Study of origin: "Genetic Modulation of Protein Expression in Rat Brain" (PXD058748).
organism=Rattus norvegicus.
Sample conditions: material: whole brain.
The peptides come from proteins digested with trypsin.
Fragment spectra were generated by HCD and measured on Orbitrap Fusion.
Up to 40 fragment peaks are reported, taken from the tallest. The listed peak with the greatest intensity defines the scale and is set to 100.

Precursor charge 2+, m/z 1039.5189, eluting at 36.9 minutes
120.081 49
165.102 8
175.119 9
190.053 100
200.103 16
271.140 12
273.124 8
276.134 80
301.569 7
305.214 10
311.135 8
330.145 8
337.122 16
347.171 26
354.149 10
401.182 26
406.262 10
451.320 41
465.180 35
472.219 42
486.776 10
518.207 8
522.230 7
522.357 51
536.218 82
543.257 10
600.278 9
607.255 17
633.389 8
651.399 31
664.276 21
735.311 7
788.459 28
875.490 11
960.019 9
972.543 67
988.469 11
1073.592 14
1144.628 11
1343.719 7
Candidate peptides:
  [+42.0106]-M[+15.9949]FQAAGAAQATPSHEAK[+304.2071] [99%]
Monoisotopic mass: 2077.0223 Da | Precursor mass error: +0.4 ppm | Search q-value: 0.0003 | Order taken from the database: A8-Q9
Ions assigned: y1 = 451.320, y2 = 522.357, y3 = 651.399, y4 = 788.459, y5 = 875.490, y6 = 972.543, y7 = 1073.592, y8 = 1144.628, y10 = 1343.719, b1 = 190.053, b2 = 337.122, b3 = 465.180, b4 = 536.218, b5 = 607.255, b6 = 664.276, b7 = 735.311, y3-H2O = 633.389, b2-CH4SO = 273.124, b3-CH4SO = 401.182, b4-CH4SO = 472.219, b4-H2O = 518.207, b5-CH4SO = 543.257, b6-CH4SO = 600.278, QA internal = 200.103, QAA internal = 271.140, FQ internal = 276.134, FQA internal = 347.171, PSHEA internal = 522.230, F immonium = 120.081, cleaved tag = 305.214